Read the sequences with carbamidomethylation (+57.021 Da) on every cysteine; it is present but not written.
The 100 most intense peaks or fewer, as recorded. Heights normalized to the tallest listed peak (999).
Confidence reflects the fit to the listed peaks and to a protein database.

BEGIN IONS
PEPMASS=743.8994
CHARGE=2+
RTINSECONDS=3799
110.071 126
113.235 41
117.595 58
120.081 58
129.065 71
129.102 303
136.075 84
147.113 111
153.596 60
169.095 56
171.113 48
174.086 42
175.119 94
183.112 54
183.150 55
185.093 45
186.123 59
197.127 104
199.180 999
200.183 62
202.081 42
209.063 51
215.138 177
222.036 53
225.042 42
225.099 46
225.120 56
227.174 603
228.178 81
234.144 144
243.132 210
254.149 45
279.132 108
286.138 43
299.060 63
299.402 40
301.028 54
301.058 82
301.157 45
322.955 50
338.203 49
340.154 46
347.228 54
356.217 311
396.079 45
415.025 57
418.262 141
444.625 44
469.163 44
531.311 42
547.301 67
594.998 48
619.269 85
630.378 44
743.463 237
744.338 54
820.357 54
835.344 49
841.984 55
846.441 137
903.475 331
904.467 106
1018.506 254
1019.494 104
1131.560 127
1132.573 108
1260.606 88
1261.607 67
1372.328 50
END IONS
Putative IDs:
* LLELDGPTTEALSK (confidence 99%)
PTMs: none | Calculated mass: 1485.7926 Da | Precursor error: -5.6 ppm | Share of listed intensity explained: 54% | Bonds covered: 9 of 13 | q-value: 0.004 | Protein match: Cyanate hydratase (cynS, A0A0K2GAS4) | Position in protein: 56-69 | Termini: one end was not made by the enzyme | Order not fixed by the main ion series: G6-T9
Fragment assignments: {"147.113": "y1+", "234.144": "y2+", "347.228": "y3+", "418.262": "y4+", "547.301": "y5+", "903.475": "y9+", "1018.506": "y10+", "227.174": "b2+", "356.217": "b3+", "129.102": "y1-H2O+", "338.203": "b3-H2O+", "199.180": "a2+", "215.138": "internal-LE-CO", "225.120": "internal-LE-H2O", "243.132": "internal-LE", "286.138": "internal-LDG", "200.183": "a2+ iso1", "228.178": "b2+ iso1"}

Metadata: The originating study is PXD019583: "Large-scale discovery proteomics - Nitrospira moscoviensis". In terms of species, the sample is from Nitrospira moscoviensis. Conditions of this sample: run type: fraction series; strain: M-1; genome: NZ_CP011801.1; material: cells; medium: NOB mineral salts medium with nitrite; setting: membrane bioreactor, steady state; extract: soluble protein fraction, high pH reversed-phase fractionated; fraction: high pH fraction 4. Digestion: trypsin. Spectrometer: Q Exactive.